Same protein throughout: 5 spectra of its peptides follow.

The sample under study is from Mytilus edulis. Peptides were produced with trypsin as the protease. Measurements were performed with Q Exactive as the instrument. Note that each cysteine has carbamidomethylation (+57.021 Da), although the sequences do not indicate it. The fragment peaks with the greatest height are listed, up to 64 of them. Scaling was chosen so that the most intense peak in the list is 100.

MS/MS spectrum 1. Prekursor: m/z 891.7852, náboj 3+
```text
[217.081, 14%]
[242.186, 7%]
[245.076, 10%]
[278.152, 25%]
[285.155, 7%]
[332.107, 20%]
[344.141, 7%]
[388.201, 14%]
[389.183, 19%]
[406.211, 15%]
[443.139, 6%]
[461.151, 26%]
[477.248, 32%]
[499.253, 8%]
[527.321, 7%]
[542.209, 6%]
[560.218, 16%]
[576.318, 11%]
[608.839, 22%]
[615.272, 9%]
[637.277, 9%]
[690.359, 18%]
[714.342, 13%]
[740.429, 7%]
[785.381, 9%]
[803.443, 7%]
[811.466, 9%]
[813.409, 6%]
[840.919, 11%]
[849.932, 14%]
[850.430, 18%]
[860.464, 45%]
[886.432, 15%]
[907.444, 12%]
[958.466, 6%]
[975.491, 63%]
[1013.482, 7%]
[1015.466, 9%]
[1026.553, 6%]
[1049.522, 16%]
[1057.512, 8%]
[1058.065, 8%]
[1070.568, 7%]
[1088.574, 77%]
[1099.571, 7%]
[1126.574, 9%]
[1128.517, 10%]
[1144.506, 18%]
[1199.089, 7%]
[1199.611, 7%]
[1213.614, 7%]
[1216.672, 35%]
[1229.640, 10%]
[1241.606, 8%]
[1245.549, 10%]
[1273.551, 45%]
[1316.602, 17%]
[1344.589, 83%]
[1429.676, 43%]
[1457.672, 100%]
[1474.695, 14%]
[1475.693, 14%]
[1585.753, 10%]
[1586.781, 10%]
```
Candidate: TDDEVVAREEEAIKLDGLNVAQMK
Chance of being right: 99%
Fragment annotation: 217.081 b2, 242.186 int IK, 245.076 int DE, 278.152 y2, 285.155 int GLN, 332.107 b3, 388.201 y3-H2O, 389.183 y3-NH3, 406.211 y3, 443.139 b4-H2O, 461.151 b4, 477.248 y4, 542.209 b5-H2O, 560.218 b5, 576.318 y5, 608.839 y11^2, 637.277 b11^2, 690.359 y6, 803.443 y7, 840.919 b15-H2O^2, 849.932 b15^2, 850.430 b15^2 isotope, 860.464 y8, 886.432 b8, 907.444 b16^2, 958.466 y9-NH3, 975.491 y9, 1015.466 b9, 1049.522 b19^2, 1070.568 y10-H2O, 1088.574 y10, 1144.506 b10, 1216.672 y11, 1245.549 a11, 1273.551 b11, 1316.602 a12, 1344.589 b12, 1429.676 a13, 1457.672 b13, 1585.753 b14

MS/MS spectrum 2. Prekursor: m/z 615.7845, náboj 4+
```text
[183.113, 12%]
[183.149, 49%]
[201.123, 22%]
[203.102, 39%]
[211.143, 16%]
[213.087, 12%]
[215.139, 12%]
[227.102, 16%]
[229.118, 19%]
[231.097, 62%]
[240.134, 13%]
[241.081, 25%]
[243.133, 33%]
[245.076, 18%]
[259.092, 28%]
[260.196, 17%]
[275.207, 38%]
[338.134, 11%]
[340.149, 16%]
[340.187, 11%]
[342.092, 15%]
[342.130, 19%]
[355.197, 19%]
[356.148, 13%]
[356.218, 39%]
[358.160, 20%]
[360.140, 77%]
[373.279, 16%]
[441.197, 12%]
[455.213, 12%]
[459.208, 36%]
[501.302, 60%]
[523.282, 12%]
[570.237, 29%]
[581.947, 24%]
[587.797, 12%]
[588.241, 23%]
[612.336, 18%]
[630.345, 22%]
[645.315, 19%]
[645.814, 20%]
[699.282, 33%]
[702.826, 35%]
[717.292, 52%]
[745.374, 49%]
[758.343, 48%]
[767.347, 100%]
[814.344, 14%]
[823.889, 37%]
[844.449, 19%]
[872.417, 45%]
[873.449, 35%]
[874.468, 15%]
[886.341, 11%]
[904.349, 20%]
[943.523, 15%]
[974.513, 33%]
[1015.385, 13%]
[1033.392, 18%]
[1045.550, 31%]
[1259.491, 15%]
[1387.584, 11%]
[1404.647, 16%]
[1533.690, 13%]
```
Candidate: TEEVEEPIEDDEATKDEPEKK
Chance of being right: 99%
Fragment annotation: 183.149 int PI-CO, 201.123 int EV-CO, 203.102 a2, 211.143 int PI, 213.087 b2-H2O, 215.139 int IE-CO, 227.102 int EP, 229.118 int EV, 231.097 b2, 241.081 int EE-H2O, 243.133 int IE, 245.076 int ED, 259.092 int EE, 275.207 y2, 340.149 int EEV-H2O, 340.187 int EPI, 342.130 b3-H2O, 355.197 int PEK, 358.160 int EEV, 360.140 b3, 441.197 b4-H2O, 455.213 int VEEP, 459.208 b4, 501.302 y4, 523.282 y9^2, 570.237 b5-H2O, 581.947 y15^3, 587.797 y10^2, 612.336 y5-H2O, 630.345 y5, 645.315 y11^2, 645.814 y11^2 isotope, 699.282 b6-H2O, 702.826 y12^2, 717.292 b6, 745.374 y6, 758.343 y13-H2O^2, 767.347 y13^2, 814.344 b7, 823.889 y14^2, 872.417 y15^2, 974.513 y8, 1045.550 y9, 1404.647 y12, 1533.690 y13

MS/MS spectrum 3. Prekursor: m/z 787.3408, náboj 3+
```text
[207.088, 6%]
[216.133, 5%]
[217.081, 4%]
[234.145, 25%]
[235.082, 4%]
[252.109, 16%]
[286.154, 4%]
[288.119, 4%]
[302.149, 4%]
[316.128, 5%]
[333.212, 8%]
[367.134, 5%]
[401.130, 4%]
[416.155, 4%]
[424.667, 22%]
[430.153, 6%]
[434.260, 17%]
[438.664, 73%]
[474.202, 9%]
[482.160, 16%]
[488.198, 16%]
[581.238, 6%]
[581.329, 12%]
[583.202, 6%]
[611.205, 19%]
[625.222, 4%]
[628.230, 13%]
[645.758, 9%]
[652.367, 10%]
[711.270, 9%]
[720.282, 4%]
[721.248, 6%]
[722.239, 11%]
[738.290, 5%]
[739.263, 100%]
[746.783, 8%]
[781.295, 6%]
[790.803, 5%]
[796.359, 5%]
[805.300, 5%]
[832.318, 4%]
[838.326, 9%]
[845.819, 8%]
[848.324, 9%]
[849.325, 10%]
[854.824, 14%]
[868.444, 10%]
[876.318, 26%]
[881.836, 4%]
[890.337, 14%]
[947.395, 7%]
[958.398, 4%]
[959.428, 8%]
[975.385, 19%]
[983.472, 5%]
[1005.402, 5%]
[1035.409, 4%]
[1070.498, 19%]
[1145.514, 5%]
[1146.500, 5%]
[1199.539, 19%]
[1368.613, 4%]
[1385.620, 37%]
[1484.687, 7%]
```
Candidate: HNDDEQHVWESDSEAFTVSK
Chance of being right: 99%
Fragment annotation: 216.133 y2-H2O, 217.081 int ES, 234.145 y2, 235.082 b2-NH3, 252.109 b2, 286.154 int VW, 288.119 int SEA, 316.128 int WE, 333.212 y3, 367.134 b3, 430.153 b7-NH3^2, 434.260 y4, 438.664 b7^2, 482.160 b4, 488.198 b8^2, 581.238 b9^2, 581.329 y5, 611.205 b5, 645.758 b10^2, 652.367 y6, 711.270 a6, 721.248 b6-H2O, 722.239 b6-NH3, 739.263 b6, 746.783 b12^2, 781.295 b13-H2O^2, 845.819 b14-H2O^2, 848.324 a7, 854.824 b14^2, 868.444 y8, 876.318 b7, 881.836 b15-NH3^2, 890.337 b15^2, 947.395 a8, 975.385 b8, 983.472 y9, 1005.402 b17-H2O^2, 1070.498 y10, 1199.539 y11, 1385.620 y12, 1484.687 y13

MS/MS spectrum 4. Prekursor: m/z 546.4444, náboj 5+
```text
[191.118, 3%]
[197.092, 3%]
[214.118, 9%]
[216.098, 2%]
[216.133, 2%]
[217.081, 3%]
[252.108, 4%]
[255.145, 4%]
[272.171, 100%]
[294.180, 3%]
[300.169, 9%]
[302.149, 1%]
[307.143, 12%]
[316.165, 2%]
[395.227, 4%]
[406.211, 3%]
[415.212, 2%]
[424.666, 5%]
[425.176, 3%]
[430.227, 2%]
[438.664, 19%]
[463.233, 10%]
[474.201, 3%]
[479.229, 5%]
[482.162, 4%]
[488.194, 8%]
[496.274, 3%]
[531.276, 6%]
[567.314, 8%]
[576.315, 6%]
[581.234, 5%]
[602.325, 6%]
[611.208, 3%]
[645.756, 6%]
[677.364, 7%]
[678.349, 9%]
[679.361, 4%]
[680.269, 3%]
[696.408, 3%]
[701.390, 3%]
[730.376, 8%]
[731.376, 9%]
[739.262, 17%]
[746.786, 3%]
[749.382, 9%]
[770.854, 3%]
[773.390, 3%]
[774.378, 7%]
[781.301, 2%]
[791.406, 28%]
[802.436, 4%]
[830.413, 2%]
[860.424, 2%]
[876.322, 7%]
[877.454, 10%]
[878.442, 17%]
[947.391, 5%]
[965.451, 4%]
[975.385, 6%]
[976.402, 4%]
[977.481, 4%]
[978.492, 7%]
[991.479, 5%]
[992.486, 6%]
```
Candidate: HNDDEQHVWESDSEAFTVSKDPR
Chance of being right: 99%
Fragment annotation: 216.133 int SK, 217.081 int ES, 252.108 b2, 255.145 y2-NH3, 272.171 y2, 430.227 int VSKD, 438.664 b7^2, 482.162 b4, 488.194 b8^2, 581.234 b9^2, 602.325 y5, 611.208 b5, 645.756 b10^2, 680.269 b11-H2O^2, 701.390 y6, 739.262 b6, 746.786 b12^2, 781.301 b13-H2O^2, 802.436 y7, 876.322 b7, 947.391 a8, 975.385 b8

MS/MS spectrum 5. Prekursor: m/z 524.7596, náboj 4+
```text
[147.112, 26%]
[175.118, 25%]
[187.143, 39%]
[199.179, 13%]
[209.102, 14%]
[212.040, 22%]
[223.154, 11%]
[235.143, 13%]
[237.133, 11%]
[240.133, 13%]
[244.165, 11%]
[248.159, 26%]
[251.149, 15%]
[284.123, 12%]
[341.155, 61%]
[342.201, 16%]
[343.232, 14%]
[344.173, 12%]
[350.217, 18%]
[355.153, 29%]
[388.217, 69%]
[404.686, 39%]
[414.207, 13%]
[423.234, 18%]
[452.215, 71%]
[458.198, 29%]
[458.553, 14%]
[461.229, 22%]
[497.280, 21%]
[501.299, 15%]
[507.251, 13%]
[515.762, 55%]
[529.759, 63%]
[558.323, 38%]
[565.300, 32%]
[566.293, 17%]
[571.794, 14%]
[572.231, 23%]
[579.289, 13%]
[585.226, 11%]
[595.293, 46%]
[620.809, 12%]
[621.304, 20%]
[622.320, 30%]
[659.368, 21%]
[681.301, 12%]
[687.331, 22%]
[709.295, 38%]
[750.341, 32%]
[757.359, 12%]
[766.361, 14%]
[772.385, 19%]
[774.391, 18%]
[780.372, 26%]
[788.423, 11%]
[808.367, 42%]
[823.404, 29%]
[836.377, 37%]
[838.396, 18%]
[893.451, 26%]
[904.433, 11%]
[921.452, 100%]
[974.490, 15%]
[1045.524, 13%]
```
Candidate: ADRDNHVLHVTDTGIGM[+15.9949]TK
Chance of being right: 99%
Fragment annotation: 147.112 y1, 223.154 int LH-CO, 237.133 int HV, 248.159 y2, 251.149 int LH, 350.217 int HVL, 355.153 b6^2, 388.217 y4-CH4SO, 404.686 b7^2, 452.215 y4, 458.198 b4, 458.553 b12^3, 461.229 b8^2, 501.299 y5-CH4SO, 529.759 b9^2, 558.323 y6-CH4SO, 565.300 y5, 579.289 b10^2, 620.809 b11-H2O^2, 621.304 b11-NH3^2, 622.320 y6, 659.368 y7-CH4SO, 681.301 a6, 687.331 b12^2, 709.295 b6, 757.359 b14-H2O^2, 766.361 b14^2, 774.391 y8-CH4SO, 780.372 a7, 808.367 b7, 838.396 y8, 893.451 a8, 904.433 b8-NH3, 921.452 b8

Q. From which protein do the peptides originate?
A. HSP90B (MEDL_30204, A0A8S3S5L7).

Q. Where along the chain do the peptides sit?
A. TDDEVVAREEEAIKLDGLNVAQMK (46-69), ADRDNHVLHVTDTGIGMTK (140-158), HNDDEQHVWESDSEAFTVSK (216-235), HNDDEQHVWESDSEAFTVSKDPR (216-238), TEEVEEPIEDDEATKDEPEKK (287-307).

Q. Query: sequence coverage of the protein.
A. Out of 312 residues, 87; that is 28%.